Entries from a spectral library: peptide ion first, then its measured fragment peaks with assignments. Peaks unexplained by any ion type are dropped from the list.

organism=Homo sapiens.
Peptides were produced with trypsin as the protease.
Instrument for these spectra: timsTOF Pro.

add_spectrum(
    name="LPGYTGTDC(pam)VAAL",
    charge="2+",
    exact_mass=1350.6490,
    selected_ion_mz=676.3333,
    ms2={589.294: (11, "b6"), 690.346: (18, "b7"), 805.373: (100, "b8"), 979.421: (80, "b9"), 1078.483: (48, "b10"), 1149.533: (28, "b11"), 1220.566: (9, "b12")}
)
Certainty: 98%

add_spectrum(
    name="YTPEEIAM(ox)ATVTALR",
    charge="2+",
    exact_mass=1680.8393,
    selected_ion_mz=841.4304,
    ms2={237.124: (1, "a2"), 265.117: (1, "b2"), 356.146: (6, "PEE internal"), 359.240: (2, "y3"), 460.288: (6, "y4"), 463.216: (1, "a4"), 469.228: (6, "PEEI internal"), 491.217: (2, "b4"), 540.265: (2, "PEEIA internal"), 559.359: (2, "y5"), 602.246: (2, "b5-H2O"), 620.256: (4, "b5"), 660.406: (6, "y6"), 687.302: (1, "PEEIAM(ox) internal"), 715.332: (1, "b6-H2O"), 731.443: (9, "y7"), 733.340: (3, "b6"), 759.899: (1, "y14++"), 804.381: (2, "b7"), 814.480: (2, "y8-CH4SO"), 878.477: (7, "y8"), 949.512: (16, "y9"), 951.414: (1, "b8"), 958.449: (1, "b9-CH4SO"), 998.598: (2, "y10-CH4SO"), 1062.593: (7, "y10"), 1191.637: (5, "y11"), 1353.736: (7, "y13-CH4SO"), 1399.726: (4, "y13-H2O"), 1417.736: (100, "y13"), 1681.845: (10, "parent")}
)
Certainty: 99%